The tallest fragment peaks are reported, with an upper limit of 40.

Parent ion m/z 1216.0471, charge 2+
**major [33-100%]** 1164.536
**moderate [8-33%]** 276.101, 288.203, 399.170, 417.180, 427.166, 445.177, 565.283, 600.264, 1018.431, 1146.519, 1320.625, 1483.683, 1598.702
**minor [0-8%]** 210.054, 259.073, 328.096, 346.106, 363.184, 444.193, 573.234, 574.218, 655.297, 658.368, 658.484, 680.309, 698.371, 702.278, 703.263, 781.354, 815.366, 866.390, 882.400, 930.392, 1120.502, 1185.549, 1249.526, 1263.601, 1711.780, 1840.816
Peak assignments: y3 (363.184); y5 (565.283); y6 (680.309); y7 (781.354); y8 (882.400); y11 (1164.536); y12 (1263.601); y13 (1320.625); y14 (1483.683); y15 (1598.702); y16 (1711.780); y17 (1840.816); b2 (276.101); y11-H2O (1146.519); b2-NH3 (259.073); b3-NH3 (346.106); b4-H2O (444.193); b4-NH3 (445.177); b5-H2O (573.234); b5-NH3 (574.218); b6-H2O (702.278); b6-NH3 (703.263); b7-H2O (815.366); b8-H2O (930.392); b11-H2O (1249.526); internal PGQTTD (600.264)
Match: QM[Oxidation]SVEELDYGVPGQTTDTTTDK 99%
Error: +2.1 ppm
Matched intensity: 74%
Bonds covered: 13 of 21
Neutral mass: 2430.080 Da
Stretches of unproven order: Q1-M2, S3-E5, P12-Q14, T20-K22

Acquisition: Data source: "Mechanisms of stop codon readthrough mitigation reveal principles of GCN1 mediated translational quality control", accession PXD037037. Species listed for the study: Caenorhabditis elegans and Homo sapiens. Cleavage enzyme: trypsin. The measurements used Q Exactive HF as the mass spectrometer and HCD for fragmentation.